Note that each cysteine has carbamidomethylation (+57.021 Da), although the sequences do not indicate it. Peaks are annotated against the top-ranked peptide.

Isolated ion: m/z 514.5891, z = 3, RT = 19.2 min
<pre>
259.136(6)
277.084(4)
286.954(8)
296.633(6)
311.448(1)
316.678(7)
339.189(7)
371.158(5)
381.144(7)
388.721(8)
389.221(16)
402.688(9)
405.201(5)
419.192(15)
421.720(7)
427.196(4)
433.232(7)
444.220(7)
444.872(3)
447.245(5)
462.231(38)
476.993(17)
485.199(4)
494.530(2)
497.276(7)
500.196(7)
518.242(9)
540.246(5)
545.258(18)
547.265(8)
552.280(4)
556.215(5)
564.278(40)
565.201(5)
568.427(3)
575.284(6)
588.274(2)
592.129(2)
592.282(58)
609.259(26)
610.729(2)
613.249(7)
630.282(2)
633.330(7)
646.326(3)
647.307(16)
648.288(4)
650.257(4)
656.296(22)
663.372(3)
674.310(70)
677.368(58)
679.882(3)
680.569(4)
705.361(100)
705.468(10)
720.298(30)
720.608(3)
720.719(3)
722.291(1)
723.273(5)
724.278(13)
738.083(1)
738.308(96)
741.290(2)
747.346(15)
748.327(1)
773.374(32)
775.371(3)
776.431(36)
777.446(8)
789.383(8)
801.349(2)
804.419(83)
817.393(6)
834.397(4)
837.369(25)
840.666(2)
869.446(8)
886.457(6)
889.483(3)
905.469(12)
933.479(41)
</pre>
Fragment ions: 462.23 = y4, 609.26 = y5, 738.31 = y6, 837.37 = y7, 419.19 = y7++, 592.28 = b6, 705.36 = b7, 933.48 = b9, 259.14 = y2-NH3, 444.22 = y4-H2O, 674.31 = y6-CH4SO, 720.30 = y6-H2O, 773.37 = y7-CH4SO, 886.46 = y8-CH4SO, 677.37 = a7
Shortlist:
- GGRTGYLVEM(ox)GETR | good, 90%
Mods: oxidation on M10; Calculated mass: 1540.7304 Da; Precursor error: +9.8 ppm; Explained intensity: 52%; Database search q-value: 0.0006; Neutral mass: 1540.745 Da

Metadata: The proteins had been digested by trypsin. Acquisition instrument: timsTOF Pro.